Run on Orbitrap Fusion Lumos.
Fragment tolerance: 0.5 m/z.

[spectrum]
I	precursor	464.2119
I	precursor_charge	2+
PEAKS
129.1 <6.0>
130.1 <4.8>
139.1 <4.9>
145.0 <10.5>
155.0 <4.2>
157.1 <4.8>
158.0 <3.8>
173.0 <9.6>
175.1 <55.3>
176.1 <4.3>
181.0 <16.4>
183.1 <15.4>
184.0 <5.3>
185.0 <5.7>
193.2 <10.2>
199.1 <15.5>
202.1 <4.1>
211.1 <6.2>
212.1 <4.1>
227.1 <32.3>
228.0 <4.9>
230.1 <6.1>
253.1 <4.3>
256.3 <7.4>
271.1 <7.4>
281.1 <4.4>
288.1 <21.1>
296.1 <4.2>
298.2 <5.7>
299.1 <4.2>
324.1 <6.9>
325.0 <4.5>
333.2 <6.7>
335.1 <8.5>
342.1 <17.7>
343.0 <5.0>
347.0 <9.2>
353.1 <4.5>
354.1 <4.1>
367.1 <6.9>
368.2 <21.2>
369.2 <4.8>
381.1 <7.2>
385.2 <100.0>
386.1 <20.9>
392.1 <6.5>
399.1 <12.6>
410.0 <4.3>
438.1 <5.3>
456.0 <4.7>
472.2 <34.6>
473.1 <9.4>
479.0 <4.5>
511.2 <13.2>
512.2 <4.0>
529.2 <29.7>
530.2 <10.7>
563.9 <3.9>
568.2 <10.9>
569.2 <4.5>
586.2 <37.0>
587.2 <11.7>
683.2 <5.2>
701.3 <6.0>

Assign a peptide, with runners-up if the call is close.
(-nh3)-QDDGGSPIR
Certainty: firm
Could also be: none

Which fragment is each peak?
175.1: y1, 288.1: y2, 385.2: y3, 472.2: y4, 529.2: y5, 586.2: y6, 701.3: y7, 227.1: b2, 342.1: b3, 399.1: b4, 456.0: b5, 157.1: y1-H2O, 271.1: y2-NH3, 368.2: y3-NH3, 324.1: b3-H2O, 381.1: b4-H2O, 438.1: b5-H2O, 199.1: a2, 369.2: y3-NH3 13C, 386.1: y3 13C, 473.1: y4 13C, 530.2: y5 13C, 587.2: y6 13C

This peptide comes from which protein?
Neural cell adhesion molecule 1 (Ncam1, P13596), residues 635 to 643.

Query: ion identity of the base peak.
m/z 385.2 is y3: the last 3 residues (PIR), charge 1+.

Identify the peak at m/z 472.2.
The peak at m/z 472.2 is y4: the last 4 residues (SPIR), charge 1+.

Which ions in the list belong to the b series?
b2, b3, b4 and b5.